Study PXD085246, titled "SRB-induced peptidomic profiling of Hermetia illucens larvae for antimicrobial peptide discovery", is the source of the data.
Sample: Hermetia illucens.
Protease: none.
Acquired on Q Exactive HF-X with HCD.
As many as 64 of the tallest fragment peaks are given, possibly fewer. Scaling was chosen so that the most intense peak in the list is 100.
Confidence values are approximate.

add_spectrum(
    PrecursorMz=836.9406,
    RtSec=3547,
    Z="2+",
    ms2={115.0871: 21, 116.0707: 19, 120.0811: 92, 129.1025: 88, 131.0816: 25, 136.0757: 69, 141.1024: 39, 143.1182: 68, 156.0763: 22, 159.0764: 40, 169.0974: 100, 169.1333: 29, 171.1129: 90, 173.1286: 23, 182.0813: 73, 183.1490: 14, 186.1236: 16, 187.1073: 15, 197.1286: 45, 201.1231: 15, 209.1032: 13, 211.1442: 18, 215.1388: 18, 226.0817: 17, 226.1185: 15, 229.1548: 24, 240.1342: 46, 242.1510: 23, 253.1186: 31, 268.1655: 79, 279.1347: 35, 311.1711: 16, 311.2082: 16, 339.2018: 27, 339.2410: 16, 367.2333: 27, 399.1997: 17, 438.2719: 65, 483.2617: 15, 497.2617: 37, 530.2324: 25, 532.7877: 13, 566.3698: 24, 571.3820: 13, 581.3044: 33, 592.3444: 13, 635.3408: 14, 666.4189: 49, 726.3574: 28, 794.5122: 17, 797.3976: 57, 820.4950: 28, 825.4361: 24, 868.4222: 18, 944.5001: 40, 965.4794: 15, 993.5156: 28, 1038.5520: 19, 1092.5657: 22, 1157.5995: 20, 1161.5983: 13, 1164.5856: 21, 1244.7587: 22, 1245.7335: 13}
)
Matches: {"GIAPAVSAYHAPVVSAY": "good"}
PTMs: none
Formula: C78H117N19O22
Calculated monoisotopic mass: 1671.8621 Da
Matched intensity: 30%
Backbone bonds with an ion: 6 of 16
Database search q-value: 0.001
Stretches of unproven order: G1-I2, A5-A11, P12-S15
Peak assignments: 182.0813 is y1+ | 253.1186 is y2+ | 635.3408 is y6+ | 171.1129 is b2+ | 242.1510 is b3+ | 339.2018 is b4+ | 1038.5520 is b11+ | 825.4361 is y8-H2O+ | 143.1182 is a2+ | 311.2082 is a4+ | 240.1342 is APA internal | 268.1655 is PAV internal | 367.2333 is APVV internal | 136.0757 is imm. Y